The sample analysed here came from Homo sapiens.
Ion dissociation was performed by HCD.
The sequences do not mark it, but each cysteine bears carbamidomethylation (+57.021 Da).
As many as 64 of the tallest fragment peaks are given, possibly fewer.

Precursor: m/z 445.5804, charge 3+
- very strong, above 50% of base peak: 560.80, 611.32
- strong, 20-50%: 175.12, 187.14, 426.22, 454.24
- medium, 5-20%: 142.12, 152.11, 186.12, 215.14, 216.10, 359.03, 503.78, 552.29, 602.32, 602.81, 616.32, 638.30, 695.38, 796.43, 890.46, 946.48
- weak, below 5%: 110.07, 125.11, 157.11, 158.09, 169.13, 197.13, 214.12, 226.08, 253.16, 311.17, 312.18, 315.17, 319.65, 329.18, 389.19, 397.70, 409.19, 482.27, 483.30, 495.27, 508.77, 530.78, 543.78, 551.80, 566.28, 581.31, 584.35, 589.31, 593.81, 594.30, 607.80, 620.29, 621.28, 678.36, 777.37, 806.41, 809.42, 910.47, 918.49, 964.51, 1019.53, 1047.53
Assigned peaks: 175.12 y1, 312.18 y2, 426.22 y3, 638.30 y5, 319.65 y5++, 397.70 y6++, 454.24 y7++, 503.78 y8++, 560.80 y9++, 611.32 y10++, 215.14 b2, 329.18 b3, 157.11 y1-H2O, 158.09 y1-NH3, 409.19 y3-NH3, 620.29 y5-H2O, 621.28 y5-NH3, 777.37 y6-NH3, 389.19 y6-NH3++, 890.46 y7-NH3, 495.27 y8-NH3++, 551.80 y9-H2O++, 552.29 y9-NH3++, 602.32 y10-H2O++, 602.81 y10-NH3++, 197.13 b2-H2O, 311.17 b3-H2O, 187.14 a2, 186.12 int. NV-CO, 214.12 int. NV, 216.10 int. TN, 315.17 int. TNV, 482.27 int. LRPD, 483.30 int. NVLR, 110.07 imm. H
Putative peptide: LTNVLRPDNHR, probability 99%
Modified residues: none; Calculated mass: 1333.7215 Da; Precursor mass error: -1.6 ppm; Intensity explained: 77%